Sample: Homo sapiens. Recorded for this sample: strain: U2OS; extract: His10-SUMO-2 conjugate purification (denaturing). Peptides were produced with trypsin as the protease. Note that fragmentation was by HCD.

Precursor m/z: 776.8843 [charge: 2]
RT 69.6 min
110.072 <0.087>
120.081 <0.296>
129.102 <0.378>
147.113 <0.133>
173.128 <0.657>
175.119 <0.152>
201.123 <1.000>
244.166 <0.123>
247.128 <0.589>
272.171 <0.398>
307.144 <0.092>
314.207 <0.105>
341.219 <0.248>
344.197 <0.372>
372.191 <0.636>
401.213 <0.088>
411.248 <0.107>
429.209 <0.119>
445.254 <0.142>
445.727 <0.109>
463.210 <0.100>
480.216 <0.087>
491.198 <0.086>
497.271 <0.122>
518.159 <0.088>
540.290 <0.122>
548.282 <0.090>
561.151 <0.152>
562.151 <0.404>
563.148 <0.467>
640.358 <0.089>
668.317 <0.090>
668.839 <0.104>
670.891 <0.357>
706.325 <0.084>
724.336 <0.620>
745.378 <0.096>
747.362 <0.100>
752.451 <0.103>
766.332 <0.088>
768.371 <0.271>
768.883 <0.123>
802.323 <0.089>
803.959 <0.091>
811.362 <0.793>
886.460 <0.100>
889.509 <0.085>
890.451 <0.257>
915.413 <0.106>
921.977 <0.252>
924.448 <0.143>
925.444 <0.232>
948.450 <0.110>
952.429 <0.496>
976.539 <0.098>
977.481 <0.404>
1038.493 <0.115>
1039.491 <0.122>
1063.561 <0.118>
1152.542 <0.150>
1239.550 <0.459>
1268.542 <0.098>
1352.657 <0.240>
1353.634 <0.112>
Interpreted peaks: 201.123 b2, 811.362 y7, 173.128 a2, 724.336 y6, 1239.550 y11, 129.102 y1-H2O, 120.081 Imm-F, 768.371 p-NH3 2+, 1352.657 y12, 1152.542 y10, 924.448 y8, 147.113 y1, 497.271 b5-H2O, 1039.491 y9 13C, 429.209 int(LSNN), 1038.493 y9, 314.207 b3, 668.317 y12-NH3 2+, 480.216 y4, 706.325 y6-H2O
First choice: TVLSNNLSPFAM[+15.9949]DK
How sure: 99%
Close rivals: none
Monoisotopic mass: 1551.7603 Da | Precursor error: -4.0 ppm | Intensity explained: 42% | Backbone bonds with an ion: 9 of 13 | Neutral mass: 1551.754 Da